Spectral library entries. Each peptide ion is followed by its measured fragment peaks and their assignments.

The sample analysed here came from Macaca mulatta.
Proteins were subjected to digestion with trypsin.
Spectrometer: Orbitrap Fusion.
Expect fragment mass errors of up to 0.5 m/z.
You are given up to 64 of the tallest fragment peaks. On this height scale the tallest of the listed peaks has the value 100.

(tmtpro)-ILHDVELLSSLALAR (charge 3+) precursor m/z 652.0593
359.23 7
392.22 31 b4^2
392.75 10
427.70 6
430.25 24 y4
431.29 5 y4 13C
441.80 24 b5^2
442.32 5
451.27 5
505.75 5
506.29 66 b6^2
506.77 38
507.29 8
519.14 5
531.34 11 b2
543.36 21 y5
544.34 6 y5 13C
548.78 11
562.33 5
562.82 100 b7^2
563.31 61
563.77 15
571.31 8
605.37 14
605.87 8
619.36 68 b8^2
619.97 44
630.39 36 y6
631.40 11 y6 13C
639.95 8
640.37 11 a3
643.02 5
646.08 6 p-H2O^3
662.87 10 b9^2
663.31 8
668.49 6 b3
688.37 12
688.97 14
697.30 21
697.88 12
698.40 6
706.34 5 b10^2
717.38 69 y7
718.37 28 y7 13C
719.44 8
753.93 24 b11-H2O^2
754.39 19
754.87 7
762.86 5 b11^2
798.49 36 b12^2
799.11 26
807.80 5
808.30 8
830.48 41 y8
831.45 16 y8 13C
855.00 9
855.51 13 b13^2
856.08 5
890.50 6 b14^2
891.04 6
943.56 16 y9
944.53 9 y9 13C
1072.64 19 y10
1073.58 12 y10 13C
Posterior probability: 99%

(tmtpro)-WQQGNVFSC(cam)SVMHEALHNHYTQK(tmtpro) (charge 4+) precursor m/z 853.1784
451.35 21 y1
509.25 63
579.31 21 y2
619.28 22 b2
680.39 100 y3
681.42 32 y3 13C
708.50 27 y9^2
747.31 24 b3
792.64 22
834.11 19
841.41 33 y11^2
841.75 25
843.44 28 y4
844.56 81
845.20 22
863.53 20
874.95 22
889.03 20
901.82 40
903.76 19
905.01 32
906.96 31 y12^2
907.61 22
909.14 21
910.95 81 b20^3
911.46 26
917.34 19
918.42 29 b5
920.45 27
920.98 20
923.35 20
926.35 28
935.76 22
940.05 19
971.03 26
974.16 24
975.59 40
981.60 21
998.09 25 b14^2
998.93 29
999.88 25
1017.58 46 b6
1018.50 22 b6 13C
1021.80 25
1033.46 20 b15^2
1078.20 24
1079.53 22
1080.02 40 y15^2
1080.54 19
1080.93 20
1083.97 30
1084.70 50
1085.34 33
1085.78 37
1086.18 69
1090.03 28 b16^2
1115.47 24
1123.48 25 y16^2
1124.07 40
1164.48 26 b7
1197.08 31
1197.52 38 y17^2
1215.59 26 b18^2
1288.68 22
Posterior probability: 99%

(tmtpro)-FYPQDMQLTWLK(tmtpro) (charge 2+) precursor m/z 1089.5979
424.24 10 a1
450.26 4
451.31 31 y1
452.27 28 b1
564.38 25 y2
587.27 12 a2
614.26 5
615.31 58 b2
616.27 9 b2 13C
716.07 5
750.48 34 y3
751.46 8 y3 13C
798.99 6
840.46 9 b4
851.49 30 y4
852.45 8 y4 13C
863.86 5 y11^2
937.41 9 b5-H2O
955.47 69 b5
956.47 21 b5 13C
964.57 14 y5
965.57 10 y5 13C
1022.00 4
1046.74 8
1054.78 8
1058.68 8
1066.73 5
1069.54 5 b6-NH3
1071.91 4
1074.14 8
1079.94 6
1081.20 10
1103.79 9
1115.45 9
1147.19 7
1149.65 5
1164.19 6
1214.51 23 b7
1215.60 9 b7 13C
1220.70 7
1223.68 52 y7
1224.62 13 y7 13C
1229.28 6
1327.63 29 b8
1328.59 6 b8 13C
1338.72 10 y8
1340.82 7
1410.69 14 b9-H2O
1428.63 28 b9
1429.60 15 b9 13C
1545.68 4 y10-H2O
1546.84 4 y10-NH3
1562.74 6
1563.80 100 y10
1564.78 39 y10 13C
1596.71 11 b10-H2O
1614.68 15 b10
1615.80 6 b10 13C
1726.91 46 y11
1727.87 62 b11
1728.81 12 b11 13C
1729.12 5
1873.86 5
1945.88 4
Posterior probability: 99%